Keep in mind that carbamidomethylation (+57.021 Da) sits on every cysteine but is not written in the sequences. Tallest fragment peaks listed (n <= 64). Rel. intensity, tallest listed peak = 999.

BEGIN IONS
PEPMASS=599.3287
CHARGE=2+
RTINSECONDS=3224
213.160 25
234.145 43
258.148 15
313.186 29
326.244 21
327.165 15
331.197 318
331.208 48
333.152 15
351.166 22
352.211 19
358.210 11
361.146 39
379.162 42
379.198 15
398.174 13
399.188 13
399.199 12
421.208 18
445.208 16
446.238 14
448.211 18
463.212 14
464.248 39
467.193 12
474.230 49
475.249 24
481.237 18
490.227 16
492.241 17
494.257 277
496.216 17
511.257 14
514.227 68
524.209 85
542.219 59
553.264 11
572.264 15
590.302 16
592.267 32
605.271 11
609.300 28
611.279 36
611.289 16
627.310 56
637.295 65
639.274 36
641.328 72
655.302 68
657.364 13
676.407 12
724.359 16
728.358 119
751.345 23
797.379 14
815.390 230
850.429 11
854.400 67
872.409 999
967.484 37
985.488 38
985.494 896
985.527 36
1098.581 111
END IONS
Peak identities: b2 (213.160); y2 (234.145); y3-H2O (313.186); b3 (326.244); y3 (331.197); internal-GSSF (379.162); y7-H2O++ (399.199); y4 (494.257); y5 (641.328); y6 (728.358); y7-H2O (797.379); y7 (815.390); y8-H2O (854.400); y8 (872.409); y9-H2O (967.484); y9 (985.494); y10 (1098.581)
What it could be:
1. VLIGSSFYPSK: 0.99
Modified residues: none; Calculated monoisotopic mass: 1196.6441 Da; Precursor mass error: -1.1 ppm; Share of listed intensity explained: 72%; Backbone bonds with an ion: 9 of 10; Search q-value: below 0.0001; Protein match: Protein-arginine deiminase (PADI6, A0AAA9TGP5); Position in protein: 431-441; Precursor neutral mass: 1196.643 Da

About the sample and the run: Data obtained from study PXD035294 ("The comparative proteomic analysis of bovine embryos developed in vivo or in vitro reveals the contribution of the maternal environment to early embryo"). Origin (species): Bos taurus. The proteins were cleaved with trypsin. These spectra were measured on timsTOF.